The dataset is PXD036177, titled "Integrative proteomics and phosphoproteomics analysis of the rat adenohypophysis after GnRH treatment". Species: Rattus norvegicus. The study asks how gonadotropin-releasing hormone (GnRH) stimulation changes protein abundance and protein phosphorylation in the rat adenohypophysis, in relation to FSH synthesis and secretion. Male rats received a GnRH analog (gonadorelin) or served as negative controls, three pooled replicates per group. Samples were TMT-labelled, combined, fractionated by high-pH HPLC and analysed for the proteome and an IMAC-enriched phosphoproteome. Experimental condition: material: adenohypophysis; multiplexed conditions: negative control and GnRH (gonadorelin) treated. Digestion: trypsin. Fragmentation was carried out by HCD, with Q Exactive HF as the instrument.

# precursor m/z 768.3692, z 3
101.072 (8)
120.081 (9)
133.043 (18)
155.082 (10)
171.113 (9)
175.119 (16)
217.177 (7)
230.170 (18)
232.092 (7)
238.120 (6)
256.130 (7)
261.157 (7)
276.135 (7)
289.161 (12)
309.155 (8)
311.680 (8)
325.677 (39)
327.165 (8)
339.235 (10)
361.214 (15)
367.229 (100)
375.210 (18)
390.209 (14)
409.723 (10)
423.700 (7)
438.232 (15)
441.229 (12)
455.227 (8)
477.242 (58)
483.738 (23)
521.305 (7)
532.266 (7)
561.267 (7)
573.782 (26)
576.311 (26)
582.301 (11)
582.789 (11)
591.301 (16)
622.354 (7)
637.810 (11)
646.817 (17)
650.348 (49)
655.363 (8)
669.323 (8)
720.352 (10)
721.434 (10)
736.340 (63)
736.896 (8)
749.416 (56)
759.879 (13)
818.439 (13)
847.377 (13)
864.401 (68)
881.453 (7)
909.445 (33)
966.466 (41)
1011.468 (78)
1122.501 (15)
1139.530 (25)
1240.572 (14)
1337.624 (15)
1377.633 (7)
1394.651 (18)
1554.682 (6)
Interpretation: (tmt)-HPGEVC(cam)GPTQFQC(cam)VSTNR
Chance of being right: 99%
Mods: a TMT 6/10/11-plex tag on the N-terminus, carbamidomethylation on C6 and carbamidomethylation on C13
Chemical formula: C93[13C]4H152N29[15N]O31S2
Precursor mass error: +3.1 ppm
Intensity explained: 87%
Bonds covered: 16 of 17
From protein: Heparan sulfate proteoglycan 2 (Hspg2, F1LTJ5)
Precursor neutral mass: 2302.086 Da
Residues the ladder does not order: P2-G3
Fragment ions: 101.07 -> imm Q; 120.08 -> imm F; 133.04 -> imm C(cam); 155.08 -> internal PG; 175.12 -> y1; 230.17 -> tag ion; 238.12 -> internal GPT-H2O; 256.13 -> internal GPT; 261.16 -> b3++; 276.14 -> internal QF; 289.16 -> y2; 309.16 -> internal PTQ-H2O; 325.68 -> b4++; 327.17 -> internal PTQ; 339.24 -> a1; 367.23 -> b1; 375.21 -> b5++; 390.21 -> y3; 423.70 -> y7-H2O++; 455.23 -> b6++; 477.24 -> y4; 483.74 -> b7++; 521.31 -> b3; 532.27 -> b8++; 561.27 -> y9-H2O++; 573.78 -> b9-H2O++; 576.31 -> y5; 582.79 -> b9++; 622.35 -> a4; 637.81 -> b10-H2O++; 646.82 -> b10++; 650.35 -> b4; 669.32 -> y11++; 720.35 -> b11++; 736.34 -> y6; 749.42 -> b5; 847.38 -> y7-NH3; 864.40 -> y7; 881.45 -> a6; 909.45 -> b6; 966.47 -> b7; 1011.47 -> y8; 1122.50 -> y9-NH3; 1139.53 -> y9; 1240.57 -> y10; 1337.62 -> y11; 1377.63 -> y12-NH3; 1394.65 -> y12; 1554.68 -> y13